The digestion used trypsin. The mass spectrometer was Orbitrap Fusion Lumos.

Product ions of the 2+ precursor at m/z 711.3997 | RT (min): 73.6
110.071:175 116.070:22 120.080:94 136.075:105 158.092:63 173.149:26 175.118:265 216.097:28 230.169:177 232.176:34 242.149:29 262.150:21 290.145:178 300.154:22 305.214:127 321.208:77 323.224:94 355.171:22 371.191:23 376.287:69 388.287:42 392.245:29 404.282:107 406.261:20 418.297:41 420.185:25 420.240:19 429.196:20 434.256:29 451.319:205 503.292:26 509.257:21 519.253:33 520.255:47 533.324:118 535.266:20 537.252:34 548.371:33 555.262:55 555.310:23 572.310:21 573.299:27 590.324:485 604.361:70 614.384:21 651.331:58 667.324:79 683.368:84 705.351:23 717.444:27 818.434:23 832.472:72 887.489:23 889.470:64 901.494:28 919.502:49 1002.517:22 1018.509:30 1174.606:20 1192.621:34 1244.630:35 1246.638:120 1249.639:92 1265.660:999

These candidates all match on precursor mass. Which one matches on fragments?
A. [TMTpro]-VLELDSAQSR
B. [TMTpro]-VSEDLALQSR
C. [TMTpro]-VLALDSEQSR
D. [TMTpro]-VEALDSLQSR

Pick D, [TMTpro]-VEALDSLQSR. b and y ions matched in the spectrum: 4 for A, 6 for B, 5 for C and 14 for D.

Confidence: 99%
Peak identities:
- y1+, 175.118
- y2+, 262.150
- y4+, 503.292
- y5+, 590.324
- y6+, 705.351
- y7+, 818.434
- y8+, 889.470
- y9+, 1018.509
- b1+, 404.282
- b2+, 533.324
- b3+, 604.361
- b4+, 717.444
- b5+, 832.472
- b6+, 919.502
- y1-NH3+, 158.092
- y5-H2O+, 572.310
- y5-NH3+, 573.299
- b6-H2O+, 901.494
- a1+, 376.287
- int(ALD), 300.154
- int(EALD), 429.196
- intact tag, 305.214